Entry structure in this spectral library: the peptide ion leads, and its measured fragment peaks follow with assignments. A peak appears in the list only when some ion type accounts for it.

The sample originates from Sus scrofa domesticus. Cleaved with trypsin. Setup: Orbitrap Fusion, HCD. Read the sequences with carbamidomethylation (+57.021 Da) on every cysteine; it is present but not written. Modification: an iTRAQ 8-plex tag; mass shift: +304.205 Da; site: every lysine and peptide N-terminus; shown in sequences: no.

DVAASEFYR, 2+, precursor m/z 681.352
136.076|0.27 imm. Y,
158.093|0.12 y1-NH3,
175.119|0.55 y1,
217.081|0.05 int SE,
321.156|0.22 y2-NH3,
338.181|0.08 y2,
364.150|0.06 int SEF,
420.235|1.00 b1,
468.223|0.13 y3-NH3,
485.252|0.27 y3,
491.309|0.07 a2,
519.304|0.22 b2,
590.342|0.24 b3,
614.292|0.05 y4,
661.378|0.16 b4,
701.321|0.10 y5,
730.399|0.11 b5-H2O,
748.407|0.09 b5,
772.363|0.15 y6,
843.399|0.34 y7,
849.455|0.05 a6,
859.436|0.07 b6-H2O,
877.452|0.22 b6,
942.468|0.72 y8,
1024.513|0.07 b7
Estimated confidence: almost certain, 99%